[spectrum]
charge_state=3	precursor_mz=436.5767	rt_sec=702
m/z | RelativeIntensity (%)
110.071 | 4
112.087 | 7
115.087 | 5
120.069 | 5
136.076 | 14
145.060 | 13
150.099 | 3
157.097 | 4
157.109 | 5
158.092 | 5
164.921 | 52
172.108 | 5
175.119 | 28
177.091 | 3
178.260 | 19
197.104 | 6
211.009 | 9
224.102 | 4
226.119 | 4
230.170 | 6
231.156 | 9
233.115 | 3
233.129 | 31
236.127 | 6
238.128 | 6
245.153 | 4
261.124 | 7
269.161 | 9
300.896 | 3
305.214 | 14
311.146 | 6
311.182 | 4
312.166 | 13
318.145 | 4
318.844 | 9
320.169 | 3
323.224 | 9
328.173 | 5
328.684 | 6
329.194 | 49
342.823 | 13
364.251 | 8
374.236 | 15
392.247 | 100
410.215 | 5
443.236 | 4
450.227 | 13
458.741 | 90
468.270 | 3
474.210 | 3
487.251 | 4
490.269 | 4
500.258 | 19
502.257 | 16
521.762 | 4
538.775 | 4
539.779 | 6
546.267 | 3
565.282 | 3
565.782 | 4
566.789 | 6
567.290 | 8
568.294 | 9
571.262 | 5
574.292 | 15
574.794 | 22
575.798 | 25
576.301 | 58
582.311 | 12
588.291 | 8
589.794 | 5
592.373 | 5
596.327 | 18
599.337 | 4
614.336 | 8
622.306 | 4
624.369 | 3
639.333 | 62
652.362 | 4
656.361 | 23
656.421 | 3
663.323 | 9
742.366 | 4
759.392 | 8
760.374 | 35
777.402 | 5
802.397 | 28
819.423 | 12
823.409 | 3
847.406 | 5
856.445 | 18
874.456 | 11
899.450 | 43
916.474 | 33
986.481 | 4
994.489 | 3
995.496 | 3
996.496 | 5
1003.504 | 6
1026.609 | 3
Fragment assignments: {"imm. R-17": 112.087, "imm. Y": 136.076, "y(1)-18": 157.109, "y(1)-17": 158.092, "y(1)": 175.119, "int. PY-28": 233.129, "int. PY": 261.124, "intact tag": 305.214, "y(3)-18": 311.182, "y(3)-17": 312.166, "int. PYG": 318.145, "y(7)-17^2": 320.169, "int. GGGR": 328.173, "y(7)^2": 328.684, "y(3)": 329.194, "a(1)": 364.251, "b(1)": 392.247, "y(8)^2": 410.215, "y(9)-17^2": 450.227, "y(9)^2": 458.741, "y(4)-17": 468.270, "b(7)^2": 490.269, "y(6)-17": 582.311, "int. PYGGGR": 588.291, "y(6)": 599.337, "a(3)": 624.369, "y(7)-17": 639.333, "b(3)": 652.362, "y(7)": 656.361, "y(8)-17": 802.397, "y(8)": 819.423, "y(9)-17": 899.450, "y(9)": 916.474}
Proposed sequence: (+304.21)-SPYGGGRPGR - 99%
Formula: C50[13C]7H91N17[15N]2O16
Calculated mass: 1306.7067 Da
Precursor mass error: +1.2 ppm
Explained intensity: 52%
Cleavages seen: 6 of 9
Stretches of unproven order: G5-R7, P8-G9

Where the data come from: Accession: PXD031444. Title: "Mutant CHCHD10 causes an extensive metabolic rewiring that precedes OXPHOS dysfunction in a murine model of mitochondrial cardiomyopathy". The origin of the sample is Mus musculus. enzyme=trypsin. The mass spectrometer used was Orbitrap Fusion Lumos, with HCD as the fragmentation method.